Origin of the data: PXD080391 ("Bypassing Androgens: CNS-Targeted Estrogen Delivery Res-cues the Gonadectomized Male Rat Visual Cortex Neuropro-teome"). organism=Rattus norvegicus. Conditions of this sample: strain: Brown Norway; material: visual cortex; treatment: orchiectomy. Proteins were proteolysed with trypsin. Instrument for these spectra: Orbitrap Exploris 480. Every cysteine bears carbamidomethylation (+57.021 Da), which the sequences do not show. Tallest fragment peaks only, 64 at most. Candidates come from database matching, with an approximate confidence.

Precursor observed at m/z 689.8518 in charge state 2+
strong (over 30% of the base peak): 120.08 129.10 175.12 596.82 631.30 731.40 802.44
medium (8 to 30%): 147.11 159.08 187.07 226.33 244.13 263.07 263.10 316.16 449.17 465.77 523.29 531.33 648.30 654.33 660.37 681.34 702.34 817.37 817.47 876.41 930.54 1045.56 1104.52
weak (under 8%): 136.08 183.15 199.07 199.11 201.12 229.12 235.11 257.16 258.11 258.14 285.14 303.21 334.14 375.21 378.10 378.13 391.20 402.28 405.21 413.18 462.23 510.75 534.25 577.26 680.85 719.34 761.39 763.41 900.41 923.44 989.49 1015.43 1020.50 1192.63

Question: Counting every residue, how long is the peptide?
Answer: Length: 12 residues.

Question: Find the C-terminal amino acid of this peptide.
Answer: Arginine (R)

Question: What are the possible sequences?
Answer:
- ADFDKAAEEVKR | 99%

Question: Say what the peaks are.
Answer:
- 175.12: y1+
- 303.21: y2+
- 402.28: y3+
- 531.33: y4+
- 660.37: y5+
- 731.40: y6+
- 802.44: y7+
- 930.54: y8+
- 465.77: y8++
- 1045.56: y9+
- 523.29: y9++
- 1192.63: y10+
- 596.82: y10++
- 654.33: y11++
- 187.07: b2+
- 334.14: b3+
- 449.17: b4+
- 577.26: b5+
- 648.30: b6+
- 719.34: b7+
- 159.08: a2+
- 680.85: precursor-H2O++
- 681.34: precursor-NH3++
- 201.12: internal-EV-CO
- 229.12: internal-EV
- 235.11: internal-DF-CO
- 244.13: internal-DK
- 263.10: internal-DF
- 378.13: internal-DFD
- 462.23: internal-FDKA
- 120.08: immonium F
Probably co-isolated: KVQEEFDIDM[Oxidation]DAPETER, 3+, precursor 689.98. Ions: y3+ 405.21, y4+ 534.25, y5+ 631.30, y6+ 702.34, b6+ 761.39, y7+ 817.37, b7+ 876.41, b8+ 989.49, b9+ 1104.52